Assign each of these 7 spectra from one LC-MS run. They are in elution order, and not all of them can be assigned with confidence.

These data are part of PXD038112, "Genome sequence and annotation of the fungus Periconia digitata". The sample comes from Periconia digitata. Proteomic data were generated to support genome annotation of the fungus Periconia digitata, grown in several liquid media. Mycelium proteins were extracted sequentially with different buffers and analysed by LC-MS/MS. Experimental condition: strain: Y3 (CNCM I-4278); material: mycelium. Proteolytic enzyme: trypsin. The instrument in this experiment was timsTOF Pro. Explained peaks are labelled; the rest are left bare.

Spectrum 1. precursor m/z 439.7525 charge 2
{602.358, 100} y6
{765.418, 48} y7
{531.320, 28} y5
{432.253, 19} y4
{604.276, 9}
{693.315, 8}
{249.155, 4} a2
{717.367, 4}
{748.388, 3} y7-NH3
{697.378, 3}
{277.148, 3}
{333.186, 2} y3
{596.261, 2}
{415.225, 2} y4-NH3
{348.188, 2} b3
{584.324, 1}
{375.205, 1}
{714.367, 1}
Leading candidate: LYAVVASR
How sure: 0.90
Elemental formula: C40H67N11O11; Precursor error: -13.3 ppm

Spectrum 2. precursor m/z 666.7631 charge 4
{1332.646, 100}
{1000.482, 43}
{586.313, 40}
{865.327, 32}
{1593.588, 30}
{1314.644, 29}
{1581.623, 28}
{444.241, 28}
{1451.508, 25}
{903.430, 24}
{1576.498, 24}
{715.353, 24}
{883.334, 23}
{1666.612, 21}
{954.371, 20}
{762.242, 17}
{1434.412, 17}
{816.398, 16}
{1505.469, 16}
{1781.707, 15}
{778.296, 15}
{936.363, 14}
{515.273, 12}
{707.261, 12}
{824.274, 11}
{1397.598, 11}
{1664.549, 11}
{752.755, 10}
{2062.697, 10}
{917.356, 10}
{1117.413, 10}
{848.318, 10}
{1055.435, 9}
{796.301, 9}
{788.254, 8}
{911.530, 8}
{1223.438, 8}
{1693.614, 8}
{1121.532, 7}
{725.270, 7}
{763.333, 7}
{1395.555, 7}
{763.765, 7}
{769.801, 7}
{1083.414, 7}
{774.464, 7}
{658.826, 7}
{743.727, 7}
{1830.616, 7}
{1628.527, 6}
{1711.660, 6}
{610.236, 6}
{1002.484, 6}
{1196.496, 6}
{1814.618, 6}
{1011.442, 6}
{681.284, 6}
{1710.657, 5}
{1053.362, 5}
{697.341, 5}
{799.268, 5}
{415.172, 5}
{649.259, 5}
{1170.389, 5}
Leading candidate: none found

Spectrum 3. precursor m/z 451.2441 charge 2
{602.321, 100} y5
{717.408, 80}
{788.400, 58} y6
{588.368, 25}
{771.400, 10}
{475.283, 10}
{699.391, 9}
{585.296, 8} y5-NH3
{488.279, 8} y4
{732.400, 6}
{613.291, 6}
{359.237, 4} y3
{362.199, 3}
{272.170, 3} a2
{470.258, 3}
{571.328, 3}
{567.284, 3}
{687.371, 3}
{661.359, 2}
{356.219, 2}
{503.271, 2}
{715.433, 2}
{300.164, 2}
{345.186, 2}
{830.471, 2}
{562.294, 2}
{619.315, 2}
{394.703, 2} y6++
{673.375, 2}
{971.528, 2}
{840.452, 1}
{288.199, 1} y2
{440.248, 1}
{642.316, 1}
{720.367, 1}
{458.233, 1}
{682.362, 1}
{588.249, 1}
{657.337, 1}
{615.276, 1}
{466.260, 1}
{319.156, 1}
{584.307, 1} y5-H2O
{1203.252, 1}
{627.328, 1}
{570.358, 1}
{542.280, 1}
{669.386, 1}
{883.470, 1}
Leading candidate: LWNEALR
How sure: 0.95
Elemental formula: C41H64N12O11; Precursor error: -9.0 ppm; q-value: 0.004; Species: Periconia digitata

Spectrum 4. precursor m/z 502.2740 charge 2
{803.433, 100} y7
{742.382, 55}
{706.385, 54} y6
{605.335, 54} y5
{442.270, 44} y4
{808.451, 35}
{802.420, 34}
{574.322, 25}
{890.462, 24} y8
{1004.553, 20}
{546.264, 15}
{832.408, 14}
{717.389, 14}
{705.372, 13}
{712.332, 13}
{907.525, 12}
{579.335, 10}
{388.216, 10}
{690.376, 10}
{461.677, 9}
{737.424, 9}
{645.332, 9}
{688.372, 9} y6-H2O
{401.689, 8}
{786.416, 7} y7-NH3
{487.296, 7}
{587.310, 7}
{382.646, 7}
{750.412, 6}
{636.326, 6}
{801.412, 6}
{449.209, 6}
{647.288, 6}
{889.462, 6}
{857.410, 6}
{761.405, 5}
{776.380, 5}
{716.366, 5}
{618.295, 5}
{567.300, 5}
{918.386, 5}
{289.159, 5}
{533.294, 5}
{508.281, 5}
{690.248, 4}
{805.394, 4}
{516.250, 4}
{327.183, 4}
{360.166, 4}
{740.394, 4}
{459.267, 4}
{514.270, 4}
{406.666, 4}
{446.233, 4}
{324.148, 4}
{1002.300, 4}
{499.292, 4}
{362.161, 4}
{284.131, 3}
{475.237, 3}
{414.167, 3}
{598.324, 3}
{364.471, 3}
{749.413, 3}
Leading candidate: ISPTYPLGR
How sure: 0.90
Elemental formula: C46H74N12O13; Precursor error: -16.3 ppm; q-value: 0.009; Species: Periconia digitata

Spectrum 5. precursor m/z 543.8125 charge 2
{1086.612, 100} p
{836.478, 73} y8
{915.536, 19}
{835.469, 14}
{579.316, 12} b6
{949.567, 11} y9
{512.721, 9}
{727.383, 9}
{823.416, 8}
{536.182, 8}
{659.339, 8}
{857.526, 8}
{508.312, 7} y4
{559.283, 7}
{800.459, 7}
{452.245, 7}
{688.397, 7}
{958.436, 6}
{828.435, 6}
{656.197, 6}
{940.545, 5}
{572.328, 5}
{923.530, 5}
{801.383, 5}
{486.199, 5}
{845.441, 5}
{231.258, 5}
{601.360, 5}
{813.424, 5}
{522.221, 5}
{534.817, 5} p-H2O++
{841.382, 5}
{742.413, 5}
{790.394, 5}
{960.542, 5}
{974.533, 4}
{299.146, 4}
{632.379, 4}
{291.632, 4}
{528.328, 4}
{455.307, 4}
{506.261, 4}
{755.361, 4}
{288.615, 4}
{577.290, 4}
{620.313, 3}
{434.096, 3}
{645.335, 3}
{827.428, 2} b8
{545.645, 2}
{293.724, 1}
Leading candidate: HIASGIFTIK
How sure: 0.65

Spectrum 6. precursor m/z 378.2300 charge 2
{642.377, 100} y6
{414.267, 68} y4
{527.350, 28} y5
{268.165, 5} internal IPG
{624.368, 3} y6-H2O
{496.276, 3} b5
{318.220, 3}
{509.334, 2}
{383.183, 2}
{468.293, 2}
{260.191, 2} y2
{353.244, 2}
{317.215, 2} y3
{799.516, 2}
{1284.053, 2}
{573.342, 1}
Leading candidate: IDIPGLK
How sure: 0.98
Elemental formula: C35H62N8O10; Precursor error: -17.8 ppm; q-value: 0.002; Species: Periconia digitata

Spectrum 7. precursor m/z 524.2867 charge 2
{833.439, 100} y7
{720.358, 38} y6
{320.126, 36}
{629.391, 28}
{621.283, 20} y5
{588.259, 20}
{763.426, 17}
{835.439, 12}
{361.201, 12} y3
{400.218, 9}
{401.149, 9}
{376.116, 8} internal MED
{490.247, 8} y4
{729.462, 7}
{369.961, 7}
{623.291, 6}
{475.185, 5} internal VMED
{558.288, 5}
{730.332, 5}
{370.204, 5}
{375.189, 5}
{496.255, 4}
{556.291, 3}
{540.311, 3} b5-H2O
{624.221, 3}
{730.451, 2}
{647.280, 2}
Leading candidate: TLLVMEDVK
How sure: 0.95
Elemental formula: C46H82N10O15S; Precursor error: -8.9 ppm; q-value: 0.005; Species: Periconia digitata